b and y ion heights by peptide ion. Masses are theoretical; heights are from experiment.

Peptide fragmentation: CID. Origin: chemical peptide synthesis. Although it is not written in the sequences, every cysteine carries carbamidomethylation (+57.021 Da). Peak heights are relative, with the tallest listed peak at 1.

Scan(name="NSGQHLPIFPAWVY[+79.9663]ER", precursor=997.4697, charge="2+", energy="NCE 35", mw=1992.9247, data={524.22: (0.08, "b5"), 547.19: (0.29, "y3"), 637.31: (0.50, "b6"), 646.26: (0.08, "y4"), 734.36: (0.01, "b7"), 735.86: (0.01, "y11²⁺"), 804.39: (0.08, "y12²⁺"), 832.34: (0.13, "y5"), 847.44: (0.14, "b8"), 868.42: (0.01, "y13²⁺"), 896.93: (0.15, "y14²⁺"), 903.38: (0.06, "y6"), 940.45: (0.13, "y15²⁺"), 1000.43: (0.02, "y7"), 1147.50: (0.22, "y8"), 1162.60: (0.04, "b11"), 1260.58: (0.08, "y9"), 1348.68: (0.04, "b12"), 1357.63: (1.00, "y10"), 1447.75: (0.04, "b13"), 1470.72: (0.06, "y11"), 1819.82: (0.01, "b15")})

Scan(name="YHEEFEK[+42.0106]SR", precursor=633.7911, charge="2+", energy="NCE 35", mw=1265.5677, data={262.15: (0.02, "y2"), 301.13: (0.55, "b2"), 353.65: (0.01, "b5²⁺"), 430.17: (0.17, "b3"), 432.26: (0.07, "y3"), 552.26: (0.40, "y8²⁺"), 559.21: (0.09, "b4"), 561.30: (0.09, "y4"), 706.28: (0.05, "b5"), 708.37: (0.16, "y5"), 835.33: (0.05, "b6"), 837.41: (0.27, "y6"), 966.45: (1.00, "y7"), 1005.43: (0.04, "b7"), 1092.46: (0.01, "b8")})

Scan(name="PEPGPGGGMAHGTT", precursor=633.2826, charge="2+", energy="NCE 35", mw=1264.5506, data={227.10: (0.05, "b2"), 381.18: (0.02, "b4"), 415.19: (0.02, "y4"), 443.20: (0.04, "y10²⁺"), 471.71: (0.01, "y11²⁺"), 486.23: (0.02, "y5"), 494.72: (0.03, "b11²⁺"), 520.23: (1.00, "y12²⁺"), 523.23: (0.02, "b12²⁺"), 573.75: (0.08, "b13²⁺"), 584.76: (0.02, "y13²⁺"), 592.27: (0.01, "b7"), 617.27: (0.02, "y6"), 731.31: (0.01, "y8"), 780.33: (0.01, "b9"), 851.37: (0.02, "b10"), 885.39: (0.03, "y10"), 942.41: (0.01, "y11"), 988.43: (0.01, "b11"), 1039.46: (0.30, "y12")})

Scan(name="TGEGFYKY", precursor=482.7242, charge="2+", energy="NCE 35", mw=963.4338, data={159.08: (0.22, "b2"), 182.08: (0.54, "y1"), 288.12: (0.29, "b3"), 310.18: (0.36, "y2"), 310.66: (0.05, "y4²⁺"), 345.14: (0.08, "b4"), 392.19: (0.19, "b7²⁺"), 403.69: (0.08, "y6²⁺"), 432.20: (0.03, "y7²⁺"), 473.24: (0.78, "y3"), 492.21: (0.09, "b5"), 620.31: (0.18, "y4"), 655.27: (0.33, "b6"), 677.33: (0.93, "y5"), 783.37: (1.00, "b7"), 806.37: (0.36, "y6"), 863.39: (0.09, "y7")})

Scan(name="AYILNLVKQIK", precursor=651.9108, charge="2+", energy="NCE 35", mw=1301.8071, data={235.11: (0.29, "b2"), 260.20: (0.12, "y2"), 348.19: (0.54, "b3"), 364.76: (0.02, "y6²⁺"), 388.26: (0.42, "y3"), 421.78: (0.05, "y7²⁺"), 458.29: (0.08, "b8²⁺"), 461.28: (0.49, "b4"), 478.32: (0.12, "y8²⁺"), 516.35: (0.07, "y4"), 522.32: (0.07, "b9²⁺"), 534.86: (0.52, "y9²⁺"), 575.32: (0.18, "b5"), 578.86: (0.06, "b10²⁺"), 615.42: (0.20, "y5"), 616.39: (0.17, "y10²⁺"), 688.40: (0.05, "b6"), 728.50: (0.03, "y6"), 787.47: (0.04, "b7"), 842.55: (1.00, "y7"), 915.57: (0.33, "b8"), 955.63: (0.73, "y8"), 1043.62: (0.13, "b9"), 1068.71: (0.14, "y9"), 1156.71: (0.70, "b10")})

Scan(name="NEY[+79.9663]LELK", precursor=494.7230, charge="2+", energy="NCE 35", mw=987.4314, data={147.11: (0.08, "y1"), 244.09: (0.25, "b2"), 260.20: (0.42, "y2"), 373.18: (0.02, "y5²⁺"), 389.24: (0.12, "y3"), 437.70: (0.21, "y6²⁺"), 487.12: (0.09, "b3"), 502.32: (0.23, "y4"), 600.21: (0.08, "b4"), 729.25: (0.27, "b5"), 745.35: (1.00, "y5"), 842.33: (0.13, "b6"), 874.40: (0.15, "y6")})

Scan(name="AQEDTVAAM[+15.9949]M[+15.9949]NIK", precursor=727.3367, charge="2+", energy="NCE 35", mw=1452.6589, data={329.15: (0.04, "b3"), 374.24: (0.03, "y3"), 444.17: (0.08, "b4"), 521.28: (0.13, "y4"), 545.22: (0.09, "b5"), 627.79: (0.16, "y11²⁺"), 644.29: (0.34, "b6"), 668.31: (0.28, "y5"), 691.82: (0.04, "y12²⁺"), 715.33: (0.15, "b7"), 739.35: (0.48, "y6"), 786.36: (0.13, "b8"), 810.38: (1.00, "y7"), 909.45: (0.24, "y8"), 933.40: (0.05, "b9"), 1010.50: (0.13, "y9"), 1080.43: (0.03, "b10"), 1125.53: (0.15, "y10"), 1194.48: (0.04, "b11"), 1254.57: (0.17, "y11"), 1307.56: (0.19, "b12")})

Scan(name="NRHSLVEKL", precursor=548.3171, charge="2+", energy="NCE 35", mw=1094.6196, data={260.20: (0.15, "y2"), 271.15: (0.06, "b2"), 304.67: (0.03, "b5²⁺"), 354.20: (0.07, "b6²⁺"), 389.24: (0.11, "y3"), 408.21: (0.04, "b3"), 413.25: (0.02, "y7²⁺"), 418.72: (0.22, "b7²⁺"), 482.77: (1.00, "b8²⁺"), 488.31: (0.07, "y4"), 491.30: (0.37, "y8²⁺"), 495.24: (0.06, "b4"), 601.39: (0.02, "y5"), 608.33: (0.21, "b5"), 688.42: (0.03, "y6"), 707.39: (0.55, "b6"), 825.48: (0.06, "y7"), 836.44: (0.74, "b7"), 964.53: (0.06, "b8")})

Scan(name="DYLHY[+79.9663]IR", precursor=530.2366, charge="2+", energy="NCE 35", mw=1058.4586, data={175.12: (0.06, "y1"), 279.10: (0.32, "b2"), 288.20: (0.12, "y2"), 334.65: (0.66, "y4²⁺"), 391.19: (0.71, "y5²⁺"), 392.18: (0.06, "b3"), 472.72: (0.62, "y6²⁺"), 668.29: (1.00, "y4"), 772.27: (0.06, "b5"), 781.38: (0.25, "y5"), 885.35: (0.07, "b6")})

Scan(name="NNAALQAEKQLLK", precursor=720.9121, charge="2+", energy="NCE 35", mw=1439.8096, data={229.09: (0.29, "b2"), 260.20: (0.18, "y2"), 300.13: (0.65, "b3"), 371.17: (0.38, "b4"), 373.28: (0.16, "y3"), 379.74: (0.01, "y6²⁺"), 415.26: (0.02, "y7²⁺"), 470.75: (0.07, "b9²⁺"), 479.29: (0.13, "y8²⁺"), 484.25: (0.40, "b5"), 501.34: (0.30, "y4"), 534.78: (0.38, "b10²⁺"), 535.83: (0.16, "y9²⁺"), 571.35: (0.19, "y10²⁺"), 591.32: (0.23, "b11²⁺"), 606.87: (0.74, "y11²⁺"), 612.31: (0.23, "b6"), 629.43: (0.55, "y5"), 647.86: (0.07, "b12²⁺"), 663.89: (0.21, "y12²⁺"), 683.35: (0.26, "b7"), 758.48: (0.40, "y6"), 812.39: (0.29, "b8"), 829.51: (0.96, "y7"), 940.48: (0.61, "b9"), 957.57: (0.98, "y8"), 1068.54: (0.32, "b10"), 1070.66: (1.00, "y9"), 1141.69: (0.69, "y10"), 1181.63: (0.42, "b11"), 1212.73: (0.20, "y11"), 1294.71: (0.44, "b12")})